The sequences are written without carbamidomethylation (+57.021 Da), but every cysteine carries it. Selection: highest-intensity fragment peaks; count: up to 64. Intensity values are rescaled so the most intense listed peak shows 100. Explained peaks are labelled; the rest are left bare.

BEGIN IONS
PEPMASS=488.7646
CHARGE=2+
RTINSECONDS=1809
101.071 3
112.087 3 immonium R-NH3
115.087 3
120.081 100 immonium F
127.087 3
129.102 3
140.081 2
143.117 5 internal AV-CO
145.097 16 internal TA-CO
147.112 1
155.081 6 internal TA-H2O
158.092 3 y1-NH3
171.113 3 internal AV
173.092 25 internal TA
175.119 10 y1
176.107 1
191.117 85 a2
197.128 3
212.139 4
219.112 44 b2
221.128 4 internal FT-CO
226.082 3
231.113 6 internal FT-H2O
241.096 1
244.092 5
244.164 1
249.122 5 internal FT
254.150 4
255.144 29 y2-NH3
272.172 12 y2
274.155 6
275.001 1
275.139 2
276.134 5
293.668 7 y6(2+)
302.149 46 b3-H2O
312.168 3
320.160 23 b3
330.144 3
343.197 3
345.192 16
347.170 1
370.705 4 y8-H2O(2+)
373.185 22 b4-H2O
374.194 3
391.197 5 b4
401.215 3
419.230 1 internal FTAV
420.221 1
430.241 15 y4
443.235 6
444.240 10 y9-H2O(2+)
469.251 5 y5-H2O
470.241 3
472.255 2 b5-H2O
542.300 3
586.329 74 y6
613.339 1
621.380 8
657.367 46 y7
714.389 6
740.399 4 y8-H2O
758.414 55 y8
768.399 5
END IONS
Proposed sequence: AFTAVGGTPR
Est. probability: 99%
Elemental formula: C43H69N13O13 | Precursor mass error: +0.9 ppm | Share of listed intensity explained: 85% | Residues the ladder does not order: A1-F2, V5-G6, G7-T8

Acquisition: The sample: organism: Mycobacterium smegmatis; material: cell lysate immunoprecipitate; treatment: anti-FLAG pull-down; time: 12 h growth. Digest: trypsin. Precursors were fragmented using HCD; instrument: orbitrap.